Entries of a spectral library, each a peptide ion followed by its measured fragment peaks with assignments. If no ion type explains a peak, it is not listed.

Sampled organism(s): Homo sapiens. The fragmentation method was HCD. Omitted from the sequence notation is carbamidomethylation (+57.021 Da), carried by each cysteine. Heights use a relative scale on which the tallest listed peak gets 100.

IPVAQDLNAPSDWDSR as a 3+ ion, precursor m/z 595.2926
m/z: 157.097 Int.: 13 int. PS-28
m/z: 158.092 Int.: 11 y1-17
m/z: 159.091 Int.: 9 W immonium
m/z: 169.133 Int.: 10 int. PV-28
m/z: 175.119 Int.: 11 y1
m/z: 185.092 Int.: 16 int. PS
m/z: 197.128 Int.: 9 int. PV
m/z: 211.143 Int.: 10 b2
m/z: 262.151 Int.: 97 y2
m/z: 268.164 Int.: 9 int. PVA
m/z: 300.117 Int.: 8 int. PSD
m/z: 377.175 Int.: 11 y3
m/z: 396.225 Int.: 14 int. PVAQ
m/z: 431.687 Int.: 53 y7(2+)
m/z: 509.307 Int.: 12 b5
m/z: 511.252 Int.: 17 int. PVAQD
m/z: 563.257 Int.: 41 y4
m/z: 624.335 Int.: 67 b6
m/z: 678.282 Int.: 26 y5
m/z: 737.419 Int.: 17 b7
m/z: 765.315 Int.: 55 y6
m/z: 844.360 Int.: 11 y7-18
m/z: 851.458 Int.: 27 b8
m/z: 862.368 Int.: 100 y7
m/z: 933.403 Int.: 9 y8
Reliability: firm, 99%

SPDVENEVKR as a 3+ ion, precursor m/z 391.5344
m/z: 157.097 Int.: 31 a2
m/z: 175.119 Int.: 25 y1
m/z: 185.092 Int.: 23 b2
m/z: 187.108 Int.: 63 int. DV-28
m/z: 201.645 Int.: 8 y3(2+)
m/z: 213.087 Int.: 28 int. PD
m/z: 215.103 Int.: 15 int. DV
m/z: 226.082 Int.: 3 int. EN-18
m/z: 244.093 Int.: 3 int. EN
m/z: 257.160 Int.: 4 y4-18(2+)
m/z: 300.119 Int.: 11 b3
m/z: 303.214 Int.: 26 y2
m/z: 312.155 Int.: 8 int. PDV
m/z: 323.188 Int.: 8 y5(2+)
m/z: 362.524 Int.: 100 y9(3+)
m/z: 378.705 Int.: 18 y6-18(2+)
m/z: 385.534 Int.: 3 precursor-18(3+)
m/z: 387.709 Int.: 20 y6(2+)
m/z: 402.283 Int.: 24 y3
m/z: 437.245 Int.: 28 y7(2+)
m/z: 485.750 Int.: 4 y8-18(2+)
m/z: 486.244 Int.: 8 y8-17(2+)
m/z: 494.756 Int.: 65 y8(2+)
m/z: 531.323 Int.: 18 y4
m/z: 543.282 Int.: 15 y9(2+)
m/z: 555.239 Int.: 3 int. PDVEN
m/z: 628.343 Int.: 9 y5-17
m/z: 645.368 Int.: 43 y5
m/z: 684.287 Int.: 4 int. PDVENE
m/z: 756.404 Int.: 9 y6-18
m/z: 757.384 Int.: 18 y6-17
m/z: 774.409 Int.: 57 y6
m/z: 873.479 Int.: 9 y7
m/z: 988.507 Int.: 9 y8
Reliability: firm, 99%

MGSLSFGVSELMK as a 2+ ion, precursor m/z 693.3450
m/z: 120.081 Int.: 23 F immonium
m/z: 129.102 Int.: 13 y1-18
m/z: 130.086 Int.: 9 y1-17
m/z: 147.113 Int.: 13 y1
m/z: 173.128 Int.: 15 int. SL-28
m/z: 187.107 Int.: 4 int. VS
m/z: 189.069 Int.: 19 b2
m/z: 201.123 Int.: 10 int. SL
m/z: 207.112 Int.: 4 int. SF-28
m/z: 235.107 Int.: 4 int. SF
m/z: 240.133 Int.: 3 int. GSL-18
m/z: 248.107 Int.: 4 a3
m/z: 258.090 Int.: 34 b3-18
m/z: 258.146 Int.: 7 int. GSL
m/z: 276.101 Int.: 48 b3
m/z: 278.152 Int.: 14 y2
m/z: 371.175 Int.: 11 b4-18
m/z: 391.235 Int.: 14 y3
m/z: 476.217 Int.: 3 b5
m/z: 520.281 Int.: 4 y4
m/z: 590.307 Int.: 4 y11-18(2+)
m/z: 607.313 Int.: 28 y5
m/z: 706.377 Int.: 12 y6
m/z: 763.401 Int.: 66 y7
m/z: 910.470 Int.: 66 y8
m/z: 997.501 Int.: 100 y9
m/z: 1110.586 Int.: 14 y10
m/z: 1254.646 Int.: 19 y12
Reliability: firm, 99%

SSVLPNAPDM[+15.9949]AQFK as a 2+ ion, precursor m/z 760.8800
m/z: 120.082 Int.: 3 F immonium
m/z: 129.104 Int.: 7 y1-18
m/z: 147.114 Int.: 6 y1
m/z: 157.062 Int.: 3 b2-18
m/z: 159.114 Int.: 3 int. SV-28
m/z: 175.073 Int.: 8 b2
m/z: 187.109 Int.: 3 int. SV
m/z: 212.105 Int.: 22 int. PN
m/z: 213.161 Int.: 2 int. VL
m/z: 256.132 Int.: 100 b3-18
m/z: 274.142 Int.: 65 b3
m/z: 283.143 Int.: 20 int. PNA
m/z: 325.191 Int.: 3 int. LPN
m/z: 359.233 Int.: 3 a4
m/z: 387.227 Int.: 7 b4
m/z: 426.703 Int.: 2 y7(2+)
m/z: 493.281 Int.: 6 y4
m/z: 567.770 Int.: 22 y10(2+)
m/z: 576.319 Int.: 3 y5-64
m/z: 624.316 Int.: 10 y11(2+)
m/z: 640.316 Int.: 7 y5
m/z: 788.405 Int.: 13 y7-64
m/z: 852.397 Int.: 36 y7
m/z: 859.442 Int.: 6 y8-64
m/z: 923.433 Int.: 16 y8
m/z: 1037.484 Int.: 9 y9
m/z: 1070.539 Int.: 33 y10-64
m/z: 1117.504 Int.: 4 y10-17
m/z: 1134.535 Int.: 70 y10
Reliability: firm, 99%